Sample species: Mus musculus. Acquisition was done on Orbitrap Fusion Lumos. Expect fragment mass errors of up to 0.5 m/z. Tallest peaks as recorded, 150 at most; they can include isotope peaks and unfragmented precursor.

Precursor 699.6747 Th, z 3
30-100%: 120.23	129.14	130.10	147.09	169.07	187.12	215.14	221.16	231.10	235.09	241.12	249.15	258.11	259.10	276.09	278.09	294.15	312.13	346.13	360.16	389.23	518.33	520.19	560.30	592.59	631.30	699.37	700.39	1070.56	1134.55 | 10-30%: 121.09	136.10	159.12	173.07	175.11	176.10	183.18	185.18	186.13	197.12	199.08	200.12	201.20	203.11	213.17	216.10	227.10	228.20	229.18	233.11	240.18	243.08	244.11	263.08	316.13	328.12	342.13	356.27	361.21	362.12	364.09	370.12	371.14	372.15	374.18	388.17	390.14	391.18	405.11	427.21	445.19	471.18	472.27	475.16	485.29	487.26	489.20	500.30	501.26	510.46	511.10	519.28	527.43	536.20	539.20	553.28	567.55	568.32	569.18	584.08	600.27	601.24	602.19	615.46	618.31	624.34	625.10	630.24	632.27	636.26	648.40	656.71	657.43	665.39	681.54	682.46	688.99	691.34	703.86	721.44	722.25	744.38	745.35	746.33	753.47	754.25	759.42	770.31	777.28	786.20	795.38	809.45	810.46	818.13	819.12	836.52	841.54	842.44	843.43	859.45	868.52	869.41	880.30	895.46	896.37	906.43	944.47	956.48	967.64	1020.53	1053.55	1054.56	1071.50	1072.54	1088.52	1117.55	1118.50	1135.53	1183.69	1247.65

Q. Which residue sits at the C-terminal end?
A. Lysine (K)

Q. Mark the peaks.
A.
b2: 215.14
a2: 187.12
y1: 147.09
y1-H2O: 129.14
y4: 518.33
imm. F: 120.23
y5: 631.30
y2: 276.09
y3: 389.23
y9: 1134.55
y6: 759.42
y14 2+: 868.52
y9 isotope: 1135.53
y8: 1020.53
y5 isotope: 632.27
y11 2+: 688.99
b6: 721.44
y13 2+: 818.13
y4 isotope: 519.28
y12 2+: 753.47
b9 2+: 539.20
y10 2+: 624.34
y10: 1247.65
b3: 362.12
y7: 906.43
b2-H2O: 197.12

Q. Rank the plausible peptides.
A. VDFTEEEINNM(ox)KIELEK [near certain, 99%]